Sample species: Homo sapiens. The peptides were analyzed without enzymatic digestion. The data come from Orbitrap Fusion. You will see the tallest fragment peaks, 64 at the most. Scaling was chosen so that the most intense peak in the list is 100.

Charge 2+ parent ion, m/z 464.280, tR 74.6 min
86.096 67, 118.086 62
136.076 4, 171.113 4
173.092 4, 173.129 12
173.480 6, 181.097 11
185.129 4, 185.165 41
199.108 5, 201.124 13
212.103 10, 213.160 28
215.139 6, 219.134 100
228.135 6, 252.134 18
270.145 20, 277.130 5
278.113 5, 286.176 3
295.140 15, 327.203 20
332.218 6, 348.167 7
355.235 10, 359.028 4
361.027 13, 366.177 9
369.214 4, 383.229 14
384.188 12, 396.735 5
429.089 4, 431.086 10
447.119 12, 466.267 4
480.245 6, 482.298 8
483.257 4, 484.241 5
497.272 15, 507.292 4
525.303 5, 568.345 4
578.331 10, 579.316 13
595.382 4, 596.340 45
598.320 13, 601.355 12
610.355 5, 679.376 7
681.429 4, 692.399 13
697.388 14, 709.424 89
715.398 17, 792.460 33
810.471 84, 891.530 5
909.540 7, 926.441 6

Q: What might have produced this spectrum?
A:
* VINPTAITV, secure, 99%

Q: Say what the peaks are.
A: 86.096 is immonium L/I | 118.086 is y1 | 171.113 is PT-CO internal | 173.092 is TA internal | 181.097 is PT-H2O internal | 185.129 is AI internal | 185.165 is a2 | 199.108 is PT internal | 201.124 is y2-H2O | 212.103 is NP internal | 213.160 is b2 | 215.139 is IT internal | 219.134 is y2 | 228.135 is IN internal | 252.134 is PTA-H2O internal | 270.145 is PTA internal | 286.176 is TAI internal | 327.203 is b3 | 332.218 is y3 | 383.229 is PTAI internal | 384.188 is NPTA internal | 507.292 is b5-H2O | 525.303 is b5 | 568.345 is a6 | 578.331 is b6-H2O | 579.316 is b6-NH3 | 596.340 is b6 | 601.355 is y6 | 681.429 is a7 | 692.399 is b7-NH3 | 697.388 is y7-H2O | 709.424 is b7 | 715.398 is y7 | 792.460 is b8-H2O | 810.471 is b8

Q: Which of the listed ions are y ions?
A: y1, y2, y3, y6 and y7.

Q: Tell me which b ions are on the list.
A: b2, b3, b5, b6, b7 and b8.